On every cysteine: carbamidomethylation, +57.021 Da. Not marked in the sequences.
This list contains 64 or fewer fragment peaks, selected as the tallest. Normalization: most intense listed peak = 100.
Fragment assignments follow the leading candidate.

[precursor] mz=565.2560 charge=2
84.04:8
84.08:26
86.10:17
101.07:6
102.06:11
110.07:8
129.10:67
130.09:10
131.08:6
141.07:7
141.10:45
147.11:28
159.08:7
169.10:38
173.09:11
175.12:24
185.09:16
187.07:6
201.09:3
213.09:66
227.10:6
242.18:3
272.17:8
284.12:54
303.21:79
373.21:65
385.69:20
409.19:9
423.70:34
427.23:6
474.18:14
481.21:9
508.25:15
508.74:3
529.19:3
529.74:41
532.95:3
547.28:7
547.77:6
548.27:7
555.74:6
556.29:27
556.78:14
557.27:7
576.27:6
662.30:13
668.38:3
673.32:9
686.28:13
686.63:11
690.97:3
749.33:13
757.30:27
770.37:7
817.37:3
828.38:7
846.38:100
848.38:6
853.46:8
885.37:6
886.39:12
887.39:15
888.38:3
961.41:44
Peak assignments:
  147.11 y1 +K
  373.21 y3 +PE
  662.30 y6 +SSD
  749.33 y7 +S
  846.38 y8 +P
  423.70 y8^2
  961.41 y9 +D
  481.21 y9^2
  529.74 y10^2 +P
  169.10 b2 +AP
  284.12 b3 +D
  757.30 b8
  129.10 y1-18
  130.09 y1-17
  828.38 y8-18
  141.10 a2
  185.09 internal PS
  213.09 internal PD
  227.10 internal PE
  474.18 internal PSSSD
  84.04 immonium E-18
  84.08 immonium K-17
  102.06 immonium E
What it could be:
1) APDPSSSDPEK: 99%
PTMs: none; Chemical formula: C46H72N12O21; Monoisotopic mass: 1128.4935 Da; Precursor mass error: +3.5 ppm; Matched intensity: 63%; Bond coverage: 7 of 10; Protein match: Protein Shroom4 (SHROOM4, Q9ULL8); Position in protein: 704-714; Measured neutral mass: 1128.497 Da

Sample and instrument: The biological source of the sample is Homo sapiens. Experimental condition: material: glioblastoma cell line cells. The method of fragmentation was HCD.